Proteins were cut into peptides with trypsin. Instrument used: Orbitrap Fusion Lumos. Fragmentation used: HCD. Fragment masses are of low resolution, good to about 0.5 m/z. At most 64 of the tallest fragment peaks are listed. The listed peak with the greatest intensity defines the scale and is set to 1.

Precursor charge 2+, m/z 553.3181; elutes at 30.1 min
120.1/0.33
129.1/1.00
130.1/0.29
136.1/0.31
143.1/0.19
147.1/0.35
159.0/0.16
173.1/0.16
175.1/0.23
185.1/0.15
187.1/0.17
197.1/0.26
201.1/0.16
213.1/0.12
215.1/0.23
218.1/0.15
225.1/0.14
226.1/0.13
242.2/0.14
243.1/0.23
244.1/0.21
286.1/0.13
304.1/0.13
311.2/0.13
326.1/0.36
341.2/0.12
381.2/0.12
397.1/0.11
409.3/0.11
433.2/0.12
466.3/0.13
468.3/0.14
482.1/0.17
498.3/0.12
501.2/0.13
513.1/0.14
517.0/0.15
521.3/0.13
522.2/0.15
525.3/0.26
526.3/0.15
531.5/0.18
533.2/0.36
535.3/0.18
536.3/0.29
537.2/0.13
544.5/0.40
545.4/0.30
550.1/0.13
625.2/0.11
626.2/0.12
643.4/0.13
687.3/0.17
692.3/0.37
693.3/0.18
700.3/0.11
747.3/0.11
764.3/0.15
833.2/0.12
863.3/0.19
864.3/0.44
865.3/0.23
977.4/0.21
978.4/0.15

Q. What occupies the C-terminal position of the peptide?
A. K (lysine).

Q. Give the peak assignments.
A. 129.1 y1-H2O | 864.3 y7 | 544.5 prec-H2O^2 | 692.3 y6 | 147.1 y1 | 136.1 Imm-Y | 865.3 y7 iso1 | 977.4 y8 | 693.3 y6 iso1 | 482.1 y4 | 201.1 y2-NH3 | 218.1 y2 | 978.4 y8 iso1 | 242.2 b2 | 225.1 b2-NH3 | 381.2 y3 | 397.1 b3-NH3

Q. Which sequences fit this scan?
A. KLD[Carbamidomethyl]PITYAK
Posterior probability: 0.90